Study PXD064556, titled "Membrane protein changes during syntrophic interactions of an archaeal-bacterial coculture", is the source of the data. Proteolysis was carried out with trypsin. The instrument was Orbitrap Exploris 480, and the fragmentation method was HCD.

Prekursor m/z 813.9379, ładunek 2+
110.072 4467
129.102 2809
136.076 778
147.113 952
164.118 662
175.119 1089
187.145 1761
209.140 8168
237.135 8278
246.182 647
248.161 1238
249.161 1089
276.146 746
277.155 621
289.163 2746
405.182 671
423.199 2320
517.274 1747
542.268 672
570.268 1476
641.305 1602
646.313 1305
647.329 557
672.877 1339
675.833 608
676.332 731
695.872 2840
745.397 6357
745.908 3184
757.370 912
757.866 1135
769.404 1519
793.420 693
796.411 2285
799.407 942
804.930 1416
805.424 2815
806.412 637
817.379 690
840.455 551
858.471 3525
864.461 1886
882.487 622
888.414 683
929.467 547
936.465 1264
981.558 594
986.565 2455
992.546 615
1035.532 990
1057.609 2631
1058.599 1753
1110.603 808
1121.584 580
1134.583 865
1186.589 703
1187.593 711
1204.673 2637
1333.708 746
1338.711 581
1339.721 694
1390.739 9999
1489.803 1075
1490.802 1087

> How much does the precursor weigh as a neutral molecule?
It comes to 1625.861 Da, via (m/z − 1.00728) × 2.

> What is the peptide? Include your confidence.
HVGEFAKIVEVENR (99%)

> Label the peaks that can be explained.
110.072: imm. H, 175.119: y1, 209.140: a2, 237.135: b2, 276.146: b3-H2O, 289.163: y2, 423.199: b4, 517.274: y4, 570.268: b5, 641.305: b6, 646.313: y5, 695.872: y12++, 769.404: b7, 804.930: p-H2O++, 805.424: p-NH3++, 840.455: y7-H2O, 858.471: y7, 882.487: b8, 981.558: b9, 986.565: y8, 1057.609: y9, 1110.603: b10, 1204.673: y10, 1333.708: y11, 1338.711: b12, 1339.721: b12 isotope, 1390.739: y12, 1489.803: y13, 1490.802: y13 isotope